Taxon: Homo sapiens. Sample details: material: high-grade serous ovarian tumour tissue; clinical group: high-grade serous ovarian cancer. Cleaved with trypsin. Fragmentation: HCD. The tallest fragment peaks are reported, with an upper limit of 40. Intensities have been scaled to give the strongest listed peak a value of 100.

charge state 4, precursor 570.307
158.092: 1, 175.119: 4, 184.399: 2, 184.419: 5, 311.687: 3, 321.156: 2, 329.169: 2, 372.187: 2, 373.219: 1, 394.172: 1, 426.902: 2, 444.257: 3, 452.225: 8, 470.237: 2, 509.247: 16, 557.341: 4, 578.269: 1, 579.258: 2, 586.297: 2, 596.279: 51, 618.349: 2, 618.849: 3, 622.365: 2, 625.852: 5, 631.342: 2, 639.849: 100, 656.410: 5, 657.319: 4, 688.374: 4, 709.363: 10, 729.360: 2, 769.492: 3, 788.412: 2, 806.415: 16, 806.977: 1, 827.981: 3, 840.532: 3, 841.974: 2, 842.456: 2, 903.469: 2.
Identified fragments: 158.092 [y_1-NH3] | 175.119 [y_1] | 321.156 [y_2-NH3] | 329.169 [b_5²⁺] | 426.902 [b_11³⁺] | 452.225 [y_4] | 509.247 [y_5] | 578.269 [y_6-H2O] | 579.258 [y_6-NH3] | 586.297 [b_4] | 596.279 [y_6] | 622.365 [int PSLRPA] | 631.342 [b_11-NH3²⁺] | 639.849 [b_11²⁺] | 688.374 [b_12²⁺] | 709.363 [y_7] | 788.412 [y_8-H2O] | 806.415 [y_8] | 841.974 [b_15²⁺] | 903.469 [y_9]
Best match: [+43.0058]-KREEAPSLRPAPPPISGGGYR
Confidence in the match: 99%
Modified residues: carbamylation on the N-terminus | Theoretical neutral mass: 2277.1978 Da | Matched intensity: 81% | Bonds covered: 10 of 20 | Protein match: Fibrinogen beta chain (FGB, P02675) | Taxon: Homo sapiens | Measured neutral mass: 2277.199 Da